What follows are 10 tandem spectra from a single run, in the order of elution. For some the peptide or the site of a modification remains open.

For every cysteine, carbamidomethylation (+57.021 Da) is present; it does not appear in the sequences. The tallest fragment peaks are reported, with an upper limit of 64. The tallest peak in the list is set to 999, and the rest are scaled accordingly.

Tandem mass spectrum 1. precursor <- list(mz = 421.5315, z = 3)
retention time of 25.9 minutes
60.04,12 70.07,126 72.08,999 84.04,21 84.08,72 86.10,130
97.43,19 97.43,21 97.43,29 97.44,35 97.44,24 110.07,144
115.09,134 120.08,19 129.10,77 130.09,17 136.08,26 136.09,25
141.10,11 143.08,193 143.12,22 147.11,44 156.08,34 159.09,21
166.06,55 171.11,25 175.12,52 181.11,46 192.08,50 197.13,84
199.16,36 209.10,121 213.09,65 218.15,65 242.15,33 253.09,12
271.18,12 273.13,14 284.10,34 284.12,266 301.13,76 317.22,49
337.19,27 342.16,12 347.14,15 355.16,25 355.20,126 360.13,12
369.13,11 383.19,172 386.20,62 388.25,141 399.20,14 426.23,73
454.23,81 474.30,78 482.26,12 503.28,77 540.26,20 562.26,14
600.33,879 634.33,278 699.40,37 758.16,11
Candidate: CAQELVYHDK [0.30]
Marked peaks: immonium V 72.08; immonium E-18 84.04; immonium K-17 84.08; immonium L/I 86.10; immonium H 110.07; y1-18 129.10; y1-17 130.09; immonium Y 136.08; y1 147.11; b3 360.13; y3 399.20; y4 562.26
Probably mixed in: AAVPDAVAK (2+), giving b2 143.08; y2 218.15; b3 242.15; y3 317.22; y4 388.25; b5 454.23; y5 503.28; y6 600.33; y7 699.40

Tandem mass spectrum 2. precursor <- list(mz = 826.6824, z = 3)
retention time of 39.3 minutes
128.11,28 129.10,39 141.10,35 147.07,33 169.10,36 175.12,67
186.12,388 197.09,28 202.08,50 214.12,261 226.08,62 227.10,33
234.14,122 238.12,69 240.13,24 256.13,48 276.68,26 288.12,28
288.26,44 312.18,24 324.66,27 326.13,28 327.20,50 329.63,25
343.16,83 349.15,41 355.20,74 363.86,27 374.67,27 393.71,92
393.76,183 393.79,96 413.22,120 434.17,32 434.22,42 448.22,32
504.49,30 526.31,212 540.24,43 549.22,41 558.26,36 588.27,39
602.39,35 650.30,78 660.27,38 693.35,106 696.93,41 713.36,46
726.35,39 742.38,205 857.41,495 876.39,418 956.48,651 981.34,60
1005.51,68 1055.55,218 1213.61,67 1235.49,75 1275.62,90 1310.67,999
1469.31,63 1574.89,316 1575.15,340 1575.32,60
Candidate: unassigned
A peptide near this m/z would explain some peaks: NVEPGTVVDTDITHR (2+), giving y1 175.12; b2 214.12; y2 312.18; b3 343.16; y3 413.22; y4 526.31; y6 742.38; y7 857.41; y8 956.48; y9 1055.55; y11 1213.61; y12 1310.67

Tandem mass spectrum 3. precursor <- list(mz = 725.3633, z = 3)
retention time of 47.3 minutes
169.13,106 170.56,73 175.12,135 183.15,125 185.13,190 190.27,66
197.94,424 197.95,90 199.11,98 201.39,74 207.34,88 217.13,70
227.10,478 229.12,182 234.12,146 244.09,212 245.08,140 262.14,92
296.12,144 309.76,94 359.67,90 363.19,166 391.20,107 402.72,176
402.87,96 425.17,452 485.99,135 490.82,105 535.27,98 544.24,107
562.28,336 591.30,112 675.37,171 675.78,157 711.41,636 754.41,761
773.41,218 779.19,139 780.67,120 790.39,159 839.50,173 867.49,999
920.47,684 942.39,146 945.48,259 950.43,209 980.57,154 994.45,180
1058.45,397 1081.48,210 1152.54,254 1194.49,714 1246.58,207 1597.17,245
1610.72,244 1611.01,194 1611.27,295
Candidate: KVVNSPEILDECDIDQATK [0.90]
Molecular formula: C91H152N24O35S
Precursor mass error: +5.0 ppm
Share of listed intensity explained: 28%
Bond coverage: 7 of 18
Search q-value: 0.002
Source protein: Eukaryotic translation initiation factor 2 subunit 1 (Q95W35)
Organism: Schistosoma mansoni
Marked peaks: y5 562.28; y6 675.37; b7 754.41; y7 790.39; a8 839.50; b8 867.49; y8 950.43; b9 980.57; y10 1194.49

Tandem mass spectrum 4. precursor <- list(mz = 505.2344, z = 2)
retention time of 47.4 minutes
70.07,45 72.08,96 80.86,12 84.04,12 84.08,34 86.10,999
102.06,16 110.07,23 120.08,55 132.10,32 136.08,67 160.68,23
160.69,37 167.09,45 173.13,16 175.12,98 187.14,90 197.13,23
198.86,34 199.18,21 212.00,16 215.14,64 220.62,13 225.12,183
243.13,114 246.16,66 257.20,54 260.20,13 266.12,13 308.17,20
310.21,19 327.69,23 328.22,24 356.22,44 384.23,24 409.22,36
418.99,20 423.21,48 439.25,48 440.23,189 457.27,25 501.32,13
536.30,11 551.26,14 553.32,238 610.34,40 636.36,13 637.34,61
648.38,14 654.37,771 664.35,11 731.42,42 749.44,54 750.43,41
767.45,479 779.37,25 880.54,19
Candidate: none found

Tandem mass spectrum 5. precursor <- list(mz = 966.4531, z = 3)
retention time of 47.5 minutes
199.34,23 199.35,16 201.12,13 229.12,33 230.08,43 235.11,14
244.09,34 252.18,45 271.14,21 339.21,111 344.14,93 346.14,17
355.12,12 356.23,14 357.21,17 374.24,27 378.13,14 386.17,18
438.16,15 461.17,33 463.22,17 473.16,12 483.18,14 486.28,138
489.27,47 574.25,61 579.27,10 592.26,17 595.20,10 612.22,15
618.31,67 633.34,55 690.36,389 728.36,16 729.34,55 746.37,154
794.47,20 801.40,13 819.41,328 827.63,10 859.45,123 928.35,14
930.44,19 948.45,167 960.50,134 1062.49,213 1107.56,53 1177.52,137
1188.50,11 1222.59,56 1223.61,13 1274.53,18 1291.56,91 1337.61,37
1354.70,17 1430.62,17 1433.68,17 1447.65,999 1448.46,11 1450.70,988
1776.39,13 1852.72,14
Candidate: none found

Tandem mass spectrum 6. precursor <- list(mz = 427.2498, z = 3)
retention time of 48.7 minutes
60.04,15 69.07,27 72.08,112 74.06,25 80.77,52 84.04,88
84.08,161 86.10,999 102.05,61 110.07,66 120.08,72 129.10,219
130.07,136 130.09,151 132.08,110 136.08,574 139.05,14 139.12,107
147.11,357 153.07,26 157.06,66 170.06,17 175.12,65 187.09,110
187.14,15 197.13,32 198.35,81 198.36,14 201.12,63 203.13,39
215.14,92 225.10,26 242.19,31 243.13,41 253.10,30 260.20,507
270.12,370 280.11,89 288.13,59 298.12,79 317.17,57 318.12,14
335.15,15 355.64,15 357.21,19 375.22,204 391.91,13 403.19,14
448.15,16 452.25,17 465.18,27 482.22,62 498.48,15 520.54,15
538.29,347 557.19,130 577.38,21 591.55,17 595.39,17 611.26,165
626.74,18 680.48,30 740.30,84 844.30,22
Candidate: no confident match

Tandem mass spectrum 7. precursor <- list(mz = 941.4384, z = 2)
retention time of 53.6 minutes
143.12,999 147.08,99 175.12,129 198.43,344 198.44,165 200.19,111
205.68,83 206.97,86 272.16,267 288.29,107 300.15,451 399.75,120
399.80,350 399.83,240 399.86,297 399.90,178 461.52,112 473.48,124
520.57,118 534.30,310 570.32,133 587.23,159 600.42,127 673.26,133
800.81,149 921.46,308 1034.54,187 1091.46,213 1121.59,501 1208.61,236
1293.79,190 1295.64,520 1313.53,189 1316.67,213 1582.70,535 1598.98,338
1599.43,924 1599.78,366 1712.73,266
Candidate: none found

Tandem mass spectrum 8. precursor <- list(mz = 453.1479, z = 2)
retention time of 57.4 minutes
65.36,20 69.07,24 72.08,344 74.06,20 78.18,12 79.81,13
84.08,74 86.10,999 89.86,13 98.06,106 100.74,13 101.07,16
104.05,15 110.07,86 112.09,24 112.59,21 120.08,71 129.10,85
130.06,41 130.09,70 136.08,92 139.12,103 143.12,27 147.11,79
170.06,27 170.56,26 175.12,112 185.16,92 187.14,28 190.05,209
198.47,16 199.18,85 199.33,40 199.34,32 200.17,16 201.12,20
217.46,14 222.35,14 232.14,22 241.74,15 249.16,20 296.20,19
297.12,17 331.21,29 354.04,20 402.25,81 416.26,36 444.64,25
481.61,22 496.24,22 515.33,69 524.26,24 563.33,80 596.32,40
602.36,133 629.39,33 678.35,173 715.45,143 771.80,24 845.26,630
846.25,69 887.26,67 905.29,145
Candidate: not identified

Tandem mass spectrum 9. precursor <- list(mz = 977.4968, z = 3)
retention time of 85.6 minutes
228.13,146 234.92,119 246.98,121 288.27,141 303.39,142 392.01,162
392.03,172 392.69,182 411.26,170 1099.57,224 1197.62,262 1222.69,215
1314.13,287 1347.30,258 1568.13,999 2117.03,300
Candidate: no reliable match

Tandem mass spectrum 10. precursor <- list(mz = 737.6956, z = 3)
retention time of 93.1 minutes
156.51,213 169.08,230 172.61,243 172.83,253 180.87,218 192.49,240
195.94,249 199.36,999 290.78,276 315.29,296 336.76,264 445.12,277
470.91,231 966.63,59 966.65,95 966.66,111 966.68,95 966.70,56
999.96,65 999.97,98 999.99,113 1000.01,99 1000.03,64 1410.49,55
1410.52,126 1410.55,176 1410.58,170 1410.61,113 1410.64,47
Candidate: no confident match

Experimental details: The sample originates from Schistosoma mansoni. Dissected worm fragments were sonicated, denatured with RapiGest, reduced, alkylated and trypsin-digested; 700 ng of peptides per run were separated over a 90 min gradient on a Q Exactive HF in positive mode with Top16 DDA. Digestion of the proteins employed trypsin. Instrument | Q Exactive HF.